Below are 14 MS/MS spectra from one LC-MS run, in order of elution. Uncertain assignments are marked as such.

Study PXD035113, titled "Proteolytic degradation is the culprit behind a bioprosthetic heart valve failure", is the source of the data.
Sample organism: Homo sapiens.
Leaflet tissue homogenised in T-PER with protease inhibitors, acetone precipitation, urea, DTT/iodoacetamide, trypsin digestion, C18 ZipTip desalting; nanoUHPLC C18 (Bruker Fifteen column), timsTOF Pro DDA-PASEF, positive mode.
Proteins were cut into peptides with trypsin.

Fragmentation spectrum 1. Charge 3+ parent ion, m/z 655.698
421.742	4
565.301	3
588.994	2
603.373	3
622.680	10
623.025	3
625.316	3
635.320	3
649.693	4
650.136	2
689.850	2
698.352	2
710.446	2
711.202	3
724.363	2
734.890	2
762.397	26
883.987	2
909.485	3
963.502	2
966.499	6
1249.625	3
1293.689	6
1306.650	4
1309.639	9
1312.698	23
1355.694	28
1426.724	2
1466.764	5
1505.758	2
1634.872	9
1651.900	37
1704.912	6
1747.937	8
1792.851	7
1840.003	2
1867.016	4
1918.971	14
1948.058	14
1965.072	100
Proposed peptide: VTIKPAPETE[+57.0215]KRPQDAK
Estimated probability: 0.20
Other candidates: VTIKPAPETEK[+57.0215]RPQDAK (confidence 0.10); VTIKPAPETEKRPQD[+57.0215]AK (confidence 0.05); another sequence or form (confidence 0.65)
The site of the modification is ambiguous.
Peak annotations (first sequence): 421.742 is y7(2+) | 565.301 is y9(2+) | 588.994 is y15(3+) | 622.680 is y16(3+) | 649.693 is prec-H2O(3+) | 762.397 is y13(2+) | 1355.694 is y11 | 1426.724 is y12 | 1505.758 is y13-H2O | 1634.872 is y14-NH3 | 1651.900 is y14 | 1747.937 is b15 | 1965.072 is prec

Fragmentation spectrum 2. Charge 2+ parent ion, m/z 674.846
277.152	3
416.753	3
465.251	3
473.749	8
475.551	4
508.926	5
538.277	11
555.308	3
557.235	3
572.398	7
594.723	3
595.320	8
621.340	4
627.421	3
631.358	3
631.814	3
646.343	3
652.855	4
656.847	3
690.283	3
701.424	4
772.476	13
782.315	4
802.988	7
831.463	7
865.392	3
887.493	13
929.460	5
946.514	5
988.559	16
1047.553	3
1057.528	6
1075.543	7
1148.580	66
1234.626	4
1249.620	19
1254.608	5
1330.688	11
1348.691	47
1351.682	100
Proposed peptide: VTC[+57.0215]TN[+0.9840]AELVKGR
Estimated probability: 0.99
Mods: carbamidomethylation on C3 and deamidation on N5
Calculated mass: 1347.6817 Da
Cleavages seen: 7 of 11
Protein: Complement C5 (C5, P01031)
Peak annotations: 572.398 is y5 | 701.424 is y6 | 772.476 is y7 | 887.493 is y8 | 988.559 is y9 | 1148.580 is y10 | 1249.620 is y11 | 1348.691 is prec

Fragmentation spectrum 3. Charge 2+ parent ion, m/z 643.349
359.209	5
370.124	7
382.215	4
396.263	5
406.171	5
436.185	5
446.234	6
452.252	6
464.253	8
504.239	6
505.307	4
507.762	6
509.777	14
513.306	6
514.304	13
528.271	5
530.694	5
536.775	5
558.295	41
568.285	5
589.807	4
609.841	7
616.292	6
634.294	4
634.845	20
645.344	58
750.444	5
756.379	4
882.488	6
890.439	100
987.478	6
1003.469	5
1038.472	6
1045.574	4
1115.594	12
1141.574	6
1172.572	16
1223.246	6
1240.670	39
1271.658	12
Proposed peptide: [+57.0215]-IPKPEASFSPR
Estimated probability: 0.75
Other candidates: another sequence or form (confidence 0.25)
Peak annotations: 359.209 is y3 | 396.263 is b3 | 452.252 is int. PKPE | 464.253 is b8(2+) | 507.762 is b9(2+) | 509.777 is y9(2+) | 558.295 is y10(2+) | 634.845 is prec-NH3(2+) | 890.439 is y8 | 1115.594 is y10

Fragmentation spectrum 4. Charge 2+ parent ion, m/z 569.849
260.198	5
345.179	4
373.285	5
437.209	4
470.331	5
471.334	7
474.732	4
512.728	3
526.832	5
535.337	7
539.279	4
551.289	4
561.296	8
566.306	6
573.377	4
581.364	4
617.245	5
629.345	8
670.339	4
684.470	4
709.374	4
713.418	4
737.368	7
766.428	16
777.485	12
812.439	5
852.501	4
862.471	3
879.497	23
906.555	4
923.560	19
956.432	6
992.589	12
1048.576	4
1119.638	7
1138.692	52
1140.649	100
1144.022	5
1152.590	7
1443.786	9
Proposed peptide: SKEQLT[-18.0106]PLIK
Estimated probability: 0.30
Other candidates: S[-18.0106]KEQLTPLIK (confidence 0.10); another sequence or form (confidence 0.60)
The site of the modification is ambiguous.
Peak annotations (first sequence): 260.198 is y2 | 345.179 is b3 | 373.285 is y3 | 470.331 is y4 | 777.485 is y7-NH3 | 862.471 is b8-NH3 | 879.497 is b8 | 923.560 is y8 | 992.589 is b9 | 1138.692 is prec

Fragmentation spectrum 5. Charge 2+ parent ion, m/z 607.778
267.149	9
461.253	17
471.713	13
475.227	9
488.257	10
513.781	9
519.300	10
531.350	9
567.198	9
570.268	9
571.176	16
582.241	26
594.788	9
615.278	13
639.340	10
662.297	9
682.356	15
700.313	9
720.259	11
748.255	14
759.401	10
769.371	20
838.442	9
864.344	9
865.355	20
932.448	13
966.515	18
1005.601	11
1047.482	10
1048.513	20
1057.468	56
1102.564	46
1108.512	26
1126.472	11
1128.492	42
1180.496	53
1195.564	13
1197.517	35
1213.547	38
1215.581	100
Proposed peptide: unassigned

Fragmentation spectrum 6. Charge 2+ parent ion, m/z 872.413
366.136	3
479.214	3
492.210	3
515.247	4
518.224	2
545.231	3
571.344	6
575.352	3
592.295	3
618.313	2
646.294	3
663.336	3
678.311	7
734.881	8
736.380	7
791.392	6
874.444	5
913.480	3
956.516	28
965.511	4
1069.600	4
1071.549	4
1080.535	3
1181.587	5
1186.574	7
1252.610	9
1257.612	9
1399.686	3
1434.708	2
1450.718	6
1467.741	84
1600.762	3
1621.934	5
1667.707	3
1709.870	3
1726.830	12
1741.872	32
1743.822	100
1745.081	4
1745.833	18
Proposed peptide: GSEAFATDFQDSAAAKK
Estimated probability: 0.90
Mods: none
Calculated mass: 1742.8111 Da
Cleavages seen: 6 of 16
Protein: Alpha-1-antichymotrypsin (SERPINA3, P01011)
Peptide ends: one end was not made by the enzyme
Peak annotations: 492.210 is b5 | 545.231 is b6-H2O | 575.352 is y6 | 965.511 is y9 | 1080.535 is y10 | 1181.587 is y11 | 1252.610 is y12 | 1399.686 is y13 | 1743.822 is prec

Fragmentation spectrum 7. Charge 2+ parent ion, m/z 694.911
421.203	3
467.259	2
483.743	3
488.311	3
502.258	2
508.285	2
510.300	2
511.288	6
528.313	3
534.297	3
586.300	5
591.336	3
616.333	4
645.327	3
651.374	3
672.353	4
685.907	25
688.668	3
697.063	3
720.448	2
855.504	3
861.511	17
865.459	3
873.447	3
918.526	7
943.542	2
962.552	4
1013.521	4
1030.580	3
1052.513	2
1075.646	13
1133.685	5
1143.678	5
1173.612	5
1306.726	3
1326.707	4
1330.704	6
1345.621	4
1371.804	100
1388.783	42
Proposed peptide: [+57.0215]-QKLTPLYELVK
Estimated probability: 0.50
Other candidates: QK[+57.0215]LTPLYELVK (confidence 0.25); another sequence or form (confidence 0.25)
The site of the modification is ambiguous.
Peak annotations (first sequence): 488.311 is y4 | 510.300 is b4-H2O | 511.288 is b4-NH3 | 528.313 is b4 | 616.333 is int. PLYEL | 651.374 is y5 | 685.907 is prec-H2O(2+) | 720.448 is b6-H2O | 861.511 is y7 | 962.552 is y8 | 1013.521 is b8-NH3 | 1075.646 is y9

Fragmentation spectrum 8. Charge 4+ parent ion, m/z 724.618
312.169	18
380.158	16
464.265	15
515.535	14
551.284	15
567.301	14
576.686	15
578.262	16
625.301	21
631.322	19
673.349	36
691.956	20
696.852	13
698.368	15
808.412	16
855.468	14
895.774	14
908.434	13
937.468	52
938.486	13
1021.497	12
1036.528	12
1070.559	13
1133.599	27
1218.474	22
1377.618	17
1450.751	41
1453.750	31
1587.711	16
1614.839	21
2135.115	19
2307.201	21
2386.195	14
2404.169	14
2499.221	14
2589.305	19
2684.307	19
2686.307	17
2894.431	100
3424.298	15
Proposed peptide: PITYDNGFLFIHTDKPVYTPDQSVK
Estimated probability: 0.90
Mods: none
Calculated mass: 2894.4491 Da
Cleavages seen: 8 of 24
Protein: Complement C5 (C5, P01031)
Peptide ends: one end was not made by the enzyme
Peak annotations: 567.301 is y10(2+) | 673.349 is y6 | 895.774 is y23(3+) | 937.468 is y8 | 1021.497 is b9 | 1036.528 is y9 | 1133.599 is y10 | 1614.839 is y14 | 2135.115 is y18 | 2404.169 is y21-NH3

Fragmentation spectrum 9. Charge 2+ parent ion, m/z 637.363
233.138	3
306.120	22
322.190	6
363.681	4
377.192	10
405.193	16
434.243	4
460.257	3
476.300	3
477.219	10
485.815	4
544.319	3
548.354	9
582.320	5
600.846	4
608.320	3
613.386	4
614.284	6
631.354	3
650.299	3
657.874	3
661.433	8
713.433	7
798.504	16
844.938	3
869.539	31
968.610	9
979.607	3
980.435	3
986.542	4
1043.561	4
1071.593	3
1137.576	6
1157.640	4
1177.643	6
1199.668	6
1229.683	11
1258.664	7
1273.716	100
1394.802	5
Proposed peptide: TRPEEIIFLR
Estimated probability: 0.55
Other candidates: another sequence or form (confidence 0.45)
Peak annotations: 460.257 is y7(2+) | 548.354 is y4 | 661.433 is y5 | 986.542 is b8

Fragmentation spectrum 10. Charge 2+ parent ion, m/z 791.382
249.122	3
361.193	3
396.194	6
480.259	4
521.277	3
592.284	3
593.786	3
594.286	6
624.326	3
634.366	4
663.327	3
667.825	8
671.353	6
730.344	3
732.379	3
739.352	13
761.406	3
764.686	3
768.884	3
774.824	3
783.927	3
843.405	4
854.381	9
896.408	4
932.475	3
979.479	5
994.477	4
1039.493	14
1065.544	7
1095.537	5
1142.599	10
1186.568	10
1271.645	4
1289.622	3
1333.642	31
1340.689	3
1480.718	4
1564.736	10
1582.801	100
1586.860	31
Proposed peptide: TFFFK[+57.0215]DSQYWR
Estimated probability: 0.70
Other candidates: another sequence or form (confidence 0.30)
Peak annotations: 249.122 is b2 | 361.193 is y2 | 396.194 is b3 | 480.259 is int. FFK[+57.0215] | 593.786 is y8(2+) | 739.352 is y5 | 843.405 is b6 | 854.381 is y6 | 1039.493 is y7 | 1186.568 is y8 | 1333.642 is y9 | 1480.718 is y10

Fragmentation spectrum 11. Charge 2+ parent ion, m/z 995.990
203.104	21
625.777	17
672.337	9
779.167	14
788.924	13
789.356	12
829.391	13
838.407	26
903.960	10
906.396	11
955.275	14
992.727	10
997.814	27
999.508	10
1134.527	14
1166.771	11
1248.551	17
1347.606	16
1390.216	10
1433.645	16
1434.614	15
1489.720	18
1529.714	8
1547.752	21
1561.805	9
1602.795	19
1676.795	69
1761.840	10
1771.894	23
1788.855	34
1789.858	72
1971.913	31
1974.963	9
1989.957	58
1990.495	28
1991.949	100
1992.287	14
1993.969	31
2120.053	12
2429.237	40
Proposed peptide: DAPDHQELNLDVSLQLPS
Estimated probability: 0.85
Other candidates: another sequence or form (confidence 0.15)
Mods: none
Calculated mass: 1989.9643 Da
Cleavages seen: 6 of 17
Protein: Complement C3 (C3, P01024)
Peptide ends: one end was not made by the enzyme
Peak annotations: 203.104 is y2 | 829.391 is b15-H2O(2+) | 838.407 is b15(2+) | 906.396 is b8 | 1248.551 is b11 | 1347.606 is b12 | 1529.714 is b14-H2O | 1547.752 is b14 | 1788.855 is b16 | 1789.858 is b16+i

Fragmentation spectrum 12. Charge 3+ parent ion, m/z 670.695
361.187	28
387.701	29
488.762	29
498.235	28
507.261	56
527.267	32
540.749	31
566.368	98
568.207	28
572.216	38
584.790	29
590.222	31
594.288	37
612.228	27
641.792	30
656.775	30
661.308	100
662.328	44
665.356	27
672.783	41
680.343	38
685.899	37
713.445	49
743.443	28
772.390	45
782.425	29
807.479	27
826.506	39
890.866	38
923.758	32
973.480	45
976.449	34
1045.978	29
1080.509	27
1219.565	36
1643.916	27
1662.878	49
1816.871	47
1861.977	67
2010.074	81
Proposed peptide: FTVDRPFLFLIYEH[+57.0215]R
Estimated probability: 0.25
Other candidates: FTVDRPFLFLIYE[+57.0215]HR (confidence 0.10); another sequence or form (confidence 0.65)
The site of the modification is ambiguous.
Peak annotations (first sequence): 387.701 is y5(2+) | 488.762 is b8(2+) | 498.235 is y3 | 661.308 is y4 | 1662.878 is y12 | 2010.074 is prec

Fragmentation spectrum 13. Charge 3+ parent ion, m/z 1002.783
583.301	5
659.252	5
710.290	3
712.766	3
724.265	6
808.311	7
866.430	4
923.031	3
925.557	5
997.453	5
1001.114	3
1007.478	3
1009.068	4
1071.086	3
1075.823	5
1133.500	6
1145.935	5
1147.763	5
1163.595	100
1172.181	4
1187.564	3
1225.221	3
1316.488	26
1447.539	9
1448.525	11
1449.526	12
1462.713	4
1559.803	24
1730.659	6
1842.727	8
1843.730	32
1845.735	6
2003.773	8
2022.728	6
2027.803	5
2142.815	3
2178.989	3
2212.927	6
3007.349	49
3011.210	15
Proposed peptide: unidentified

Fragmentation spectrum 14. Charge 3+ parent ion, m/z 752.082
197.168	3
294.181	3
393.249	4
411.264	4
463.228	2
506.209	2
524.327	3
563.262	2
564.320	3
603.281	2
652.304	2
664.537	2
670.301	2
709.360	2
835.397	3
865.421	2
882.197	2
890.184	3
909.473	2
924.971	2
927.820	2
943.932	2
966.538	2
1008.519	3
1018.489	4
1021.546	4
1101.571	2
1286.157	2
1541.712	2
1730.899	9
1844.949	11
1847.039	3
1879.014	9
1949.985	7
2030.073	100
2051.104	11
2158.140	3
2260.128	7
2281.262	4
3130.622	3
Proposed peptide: no reliable match